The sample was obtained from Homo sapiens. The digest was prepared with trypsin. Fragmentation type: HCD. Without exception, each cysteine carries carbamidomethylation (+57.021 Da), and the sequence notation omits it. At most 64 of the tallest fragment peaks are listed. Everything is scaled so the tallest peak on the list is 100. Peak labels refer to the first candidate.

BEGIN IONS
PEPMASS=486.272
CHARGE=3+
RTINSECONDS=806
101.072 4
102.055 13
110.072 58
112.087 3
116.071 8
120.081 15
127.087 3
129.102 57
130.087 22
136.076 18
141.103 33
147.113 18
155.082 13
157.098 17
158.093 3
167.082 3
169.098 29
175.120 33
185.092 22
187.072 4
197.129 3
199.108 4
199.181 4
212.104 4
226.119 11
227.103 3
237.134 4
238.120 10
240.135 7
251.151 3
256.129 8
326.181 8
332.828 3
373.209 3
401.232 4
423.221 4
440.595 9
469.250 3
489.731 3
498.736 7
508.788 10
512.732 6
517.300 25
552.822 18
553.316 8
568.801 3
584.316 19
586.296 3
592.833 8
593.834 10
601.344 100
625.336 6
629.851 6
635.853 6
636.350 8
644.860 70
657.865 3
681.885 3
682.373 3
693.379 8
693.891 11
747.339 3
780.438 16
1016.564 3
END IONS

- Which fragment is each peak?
  y1 +R = 175.12; y6 = 584.32; y8 +PV = 780.44; y10++ +PR = 517.30; y11++ +A = 552.82; y12++ +P = 601.34; y12+++ = 401.23; y13++ +S = 644.86; b2 +AP = 169.10; b3 +S = 256.13; y1-NH3 = 158.09; y3-NH3 = 326.18; y5-H2O = 469.25; y10-NH3 = 1016.56; y10-NH3++ = 508.79; y12-NH3++ = 592.83; y13-H2O++ = 635.85; y13-NH3++ = 636.35; b3-H2O = 238.12; a2 = 141.10; internal-PG-CO = 127.09; internal-PG = 155.08; internal-PS-CO = 157.10; internal-PS-H2O = 167.08; internal-PS = 185.09; internal-PV = 197.13; imm. R-NH3 = 112.09

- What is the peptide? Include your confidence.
  1. APSPAPRPVPGSPAR (prob. 0.99)